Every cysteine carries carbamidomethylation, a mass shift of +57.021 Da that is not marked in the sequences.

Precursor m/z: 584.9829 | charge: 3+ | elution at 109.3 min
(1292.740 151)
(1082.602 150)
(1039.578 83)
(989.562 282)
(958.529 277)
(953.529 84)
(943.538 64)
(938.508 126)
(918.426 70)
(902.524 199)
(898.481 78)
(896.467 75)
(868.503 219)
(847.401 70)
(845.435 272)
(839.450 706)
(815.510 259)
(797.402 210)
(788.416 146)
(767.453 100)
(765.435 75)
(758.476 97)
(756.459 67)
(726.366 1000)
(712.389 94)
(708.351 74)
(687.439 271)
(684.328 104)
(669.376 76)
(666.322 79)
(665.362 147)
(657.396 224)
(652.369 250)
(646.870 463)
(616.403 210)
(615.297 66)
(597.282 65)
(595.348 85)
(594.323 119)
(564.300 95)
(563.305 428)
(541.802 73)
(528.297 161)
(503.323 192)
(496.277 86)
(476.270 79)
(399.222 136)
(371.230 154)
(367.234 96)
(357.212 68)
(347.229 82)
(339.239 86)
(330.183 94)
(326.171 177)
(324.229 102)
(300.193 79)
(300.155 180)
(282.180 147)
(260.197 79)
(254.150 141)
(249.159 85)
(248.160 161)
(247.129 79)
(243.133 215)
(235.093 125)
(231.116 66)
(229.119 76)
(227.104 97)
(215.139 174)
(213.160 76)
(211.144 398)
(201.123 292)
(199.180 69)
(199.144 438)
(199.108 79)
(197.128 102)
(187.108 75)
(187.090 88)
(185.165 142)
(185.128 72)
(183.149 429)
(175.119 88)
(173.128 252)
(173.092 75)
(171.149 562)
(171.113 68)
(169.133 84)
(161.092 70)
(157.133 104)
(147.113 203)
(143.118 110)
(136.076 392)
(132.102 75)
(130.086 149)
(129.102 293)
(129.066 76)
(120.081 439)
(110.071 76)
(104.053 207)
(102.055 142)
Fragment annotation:
147.113 y1 +K
248.160 y2 +T
347.229 y3 +V
476.270 y4 +E
563.305 y5 +S
726.366 y6 +Y
839.450 y7 +L
938.508 y8 +V
1039.578 y9 +T
201.123 b2 +IS
300.193 b3 +V
528.297 b5 +ID
129.102 y1-H2O
130.086 y1-NH3
708.351 y6-H2O
282.180 b3-H2O
797.402 b8-H2O
896.467 b9-H2O
173.128 a2
102.055 immonium E
136.076 immonium Y
Call: ISVIDGETVLYSEVTK
Estimated confidence: 65%
Other contenders: ISVLDGETVLYSEVTK, 35%
Probably mixed in: LEGVPVGISSGAALTAAIK (3+), giving b2 243.133, y2 260.197, b3 300.155, b4 399.222, b5 496.277, y5 503.323, b6 595.348, y6 616.403, b7 652.369, y7 687.439, y8 758.476, y11 989.562

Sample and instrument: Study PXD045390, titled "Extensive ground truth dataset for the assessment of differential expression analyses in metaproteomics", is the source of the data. Proteins were subjected to digestion with trypsin. The spectra come from Orbitrap Exploris 480, and fragmentation was by HCD.